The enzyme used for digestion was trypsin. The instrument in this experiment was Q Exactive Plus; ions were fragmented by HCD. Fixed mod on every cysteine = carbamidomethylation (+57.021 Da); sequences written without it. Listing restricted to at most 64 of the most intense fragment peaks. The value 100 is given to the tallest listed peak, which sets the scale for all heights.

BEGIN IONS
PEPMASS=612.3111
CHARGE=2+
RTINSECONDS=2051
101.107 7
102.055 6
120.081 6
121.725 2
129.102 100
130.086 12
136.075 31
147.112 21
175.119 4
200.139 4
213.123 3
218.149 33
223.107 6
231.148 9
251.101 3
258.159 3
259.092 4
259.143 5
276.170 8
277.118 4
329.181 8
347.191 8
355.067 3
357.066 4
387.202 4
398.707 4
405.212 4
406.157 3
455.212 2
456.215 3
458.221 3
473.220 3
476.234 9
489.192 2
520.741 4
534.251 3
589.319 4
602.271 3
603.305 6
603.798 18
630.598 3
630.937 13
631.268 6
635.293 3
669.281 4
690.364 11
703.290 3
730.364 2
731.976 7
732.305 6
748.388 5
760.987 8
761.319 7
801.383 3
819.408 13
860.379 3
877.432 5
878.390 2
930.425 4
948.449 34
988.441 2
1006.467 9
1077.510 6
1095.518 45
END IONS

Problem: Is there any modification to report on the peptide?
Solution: Modifications to report: none.

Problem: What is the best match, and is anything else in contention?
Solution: KFEETIEEAK 99%

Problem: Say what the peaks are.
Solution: 101.11: a1, 102.06: imm(E), 120.08: imm(F), 129.10: y1-H2O, 130.09: y1-NH3, 147.11: y1, 200.14: y2-H2O, 218.15: y2, 258.16: b2-H2O, 259.09: internal-EE, 259.14: b2-NH3, 276.17: b2, 277.12: internal-FE, 329.18: y3-H2O, 347.19: y3, 387.20: b3-H2O, 405.21: b3, 406.16: internal-FEE, 458.22: y4-H2O, 473.22: internal-EETI, 476.23: y4, 534.25: b4, 589.32: y5, 603.31: precursor-H2O++, 603.80: precursor-NH3++, 690.36: y6, 748.39: b6, 819.41: y7, 877.43: b7, 948.45: y8, 1006.47: b8, 1077.51: b9, 1095.52: y9

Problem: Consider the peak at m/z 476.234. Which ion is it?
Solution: You are looking at y4 at m/z 476.234, which corresponds to the last 4 residues (EEAK), charge 1+.

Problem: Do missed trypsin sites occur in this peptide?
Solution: No cut occurred after K1, so the count is 1.

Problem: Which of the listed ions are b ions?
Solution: b2, b3, b4, b6, b7, b8 and b9.